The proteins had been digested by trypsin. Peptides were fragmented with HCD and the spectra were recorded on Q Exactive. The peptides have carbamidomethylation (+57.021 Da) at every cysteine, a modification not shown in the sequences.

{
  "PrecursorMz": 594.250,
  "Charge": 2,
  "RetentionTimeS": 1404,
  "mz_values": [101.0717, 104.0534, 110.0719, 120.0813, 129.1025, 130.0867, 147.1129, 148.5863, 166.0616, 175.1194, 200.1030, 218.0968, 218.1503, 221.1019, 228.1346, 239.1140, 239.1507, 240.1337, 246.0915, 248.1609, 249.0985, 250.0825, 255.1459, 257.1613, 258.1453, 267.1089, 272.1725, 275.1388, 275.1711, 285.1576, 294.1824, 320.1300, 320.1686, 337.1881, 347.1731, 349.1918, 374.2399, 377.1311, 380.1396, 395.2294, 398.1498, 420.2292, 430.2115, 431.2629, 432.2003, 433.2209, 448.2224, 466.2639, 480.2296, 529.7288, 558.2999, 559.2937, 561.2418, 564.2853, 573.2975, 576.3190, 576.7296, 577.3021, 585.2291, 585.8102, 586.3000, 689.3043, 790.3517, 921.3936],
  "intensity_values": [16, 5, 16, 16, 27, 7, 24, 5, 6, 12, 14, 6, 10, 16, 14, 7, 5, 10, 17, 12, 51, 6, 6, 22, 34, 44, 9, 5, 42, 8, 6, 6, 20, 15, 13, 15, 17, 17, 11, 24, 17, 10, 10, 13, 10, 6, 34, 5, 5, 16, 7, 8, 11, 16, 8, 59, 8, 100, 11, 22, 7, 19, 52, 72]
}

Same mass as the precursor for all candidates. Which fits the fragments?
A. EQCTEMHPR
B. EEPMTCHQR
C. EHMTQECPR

Option C.

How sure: high
Labelled peaks:
- 921.3936: y7
- 790.3517: y6
- 249.0985: b2-18
- 267.1089: b2
- 689.3043: y5
- 398.1498: b3
- 101.0717: imm. Q
- 110.0719: imm. H
- 529.7288: y8^2
- 175.1194: y1
- 561.2418: y4
- 380.1396: b3-18
- 432.2003: y3
- 272.1725: y2
- 239.1140: a2
- 255.1459: y2-17
- 104.0534: imm. M